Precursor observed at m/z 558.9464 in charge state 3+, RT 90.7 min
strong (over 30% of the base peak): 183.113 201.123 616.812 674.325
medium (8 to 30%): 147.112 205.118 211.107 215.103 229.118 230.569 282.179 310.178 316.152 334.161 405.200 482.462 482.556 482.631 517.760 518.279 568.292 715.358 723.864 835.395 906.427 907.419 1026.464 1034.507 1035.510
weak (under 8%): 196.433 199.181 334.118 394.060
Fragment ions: no ion series assigned
Best hit: none found
Neutral mass: 1673.817 Da

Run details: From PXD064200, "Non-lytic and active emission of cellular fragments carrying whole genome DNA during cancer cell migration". Biological source: Mus musculus. Digestion: trypsin. Instrument used: Orbitrap Fusion.